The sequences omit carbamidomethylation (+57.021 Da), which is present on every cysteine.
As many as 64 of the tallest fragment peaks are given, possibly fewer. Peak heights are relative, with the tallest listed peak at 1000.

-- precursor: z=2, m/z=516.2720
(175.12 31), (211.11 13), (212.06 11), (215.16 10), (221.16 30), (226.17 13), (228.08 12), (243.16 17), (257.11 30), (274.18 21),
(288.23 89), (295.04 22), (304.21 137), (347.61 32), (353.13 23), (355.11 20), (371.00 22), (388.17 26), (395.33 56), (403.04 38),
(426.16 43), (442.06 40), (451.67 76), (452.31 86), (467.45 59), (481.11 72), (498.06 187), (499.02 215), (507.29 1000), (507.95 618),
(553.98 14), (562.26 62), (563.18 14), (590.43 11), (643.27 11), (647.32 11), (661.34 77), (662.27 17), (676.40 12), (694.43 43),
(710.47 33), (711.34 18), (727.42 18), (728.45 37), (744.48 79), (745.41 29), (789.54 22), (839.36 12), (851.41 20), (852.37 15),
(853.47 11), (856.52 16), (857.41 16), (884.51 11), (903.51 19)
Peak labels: 507.29 (prec-H2O++) | 304.21 (y2+) | 452.31 (b4-H2O+) | 661.34 (y5+) | 562.26 (y4+) | 395.33 (y6++) | 728.45 (b6+) | 710.47 (b6-H2O+) | 175.12 (y1+) | 789.54 (y6+) | 662.27 (y5+ isotope) | 563.18 (y4+ isotope)
Peptide call: ELKVEEER [very strong]
Theoretical neutral mass: 1030.5295 Da
Matched intensity: 43%
Bonds covered: 5 of 7
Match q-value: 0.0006
Protein match: Chromatin assembly factor 1 subunit A (RLF2, Q12495)
Location: 170-177
Neutral mass: 1030.529 Da

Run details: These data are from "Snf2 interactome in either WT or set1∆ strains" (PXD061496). The sample derives from Saccharomyces cerevisiae. Recorded for this sample: material: Snf2-GFP affinity purification; extract: GFP nanobody pull-down, in-gel trypsin digest. Digestion was done with trypsin. Which instrument? Orbitrap Fusion. Expect fragment mass errors of up to 0.5 m/z.